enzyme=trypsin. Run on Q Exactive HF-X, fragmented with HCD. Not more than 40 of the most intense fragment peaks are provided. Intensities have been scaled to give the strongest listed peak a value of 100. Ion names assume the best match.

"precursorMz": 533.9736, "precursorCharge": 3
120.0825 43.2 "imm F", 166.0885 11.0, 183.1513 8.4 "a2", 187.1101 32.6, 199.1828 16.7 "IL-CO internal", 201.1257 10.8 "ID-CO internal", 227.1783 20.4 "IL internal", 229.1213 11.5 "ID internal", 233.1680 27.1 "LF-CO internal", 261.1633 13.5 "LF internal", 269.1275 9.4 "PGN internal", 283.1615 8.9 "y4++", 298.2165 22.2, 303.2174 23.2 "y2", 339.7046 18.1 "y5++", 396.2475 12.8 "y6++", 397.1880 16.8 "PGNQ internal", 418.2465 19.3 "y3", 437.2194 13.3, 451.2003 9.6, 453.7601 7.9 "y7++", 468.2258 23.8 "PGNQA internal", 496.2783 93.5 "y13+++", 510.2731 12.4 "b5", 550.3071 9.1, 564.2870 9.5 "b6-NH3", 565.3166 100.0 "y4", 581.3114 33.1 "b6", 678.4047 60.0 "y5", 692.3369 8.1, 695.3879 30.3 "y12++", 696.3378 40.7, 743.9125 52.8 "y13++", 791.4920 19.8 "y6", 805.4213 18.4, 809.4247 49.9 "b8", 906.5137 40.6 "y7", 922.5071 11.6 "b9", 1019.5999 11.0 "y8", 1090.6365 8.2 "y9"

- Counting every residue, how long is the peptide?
  It contains 14 residues.

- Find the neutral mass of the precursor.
  That works out to 1598.899 Da: (m/z − 1.00728) × 3.

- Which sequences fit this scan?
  {"IPGNQAIDILFDRK": "99%"}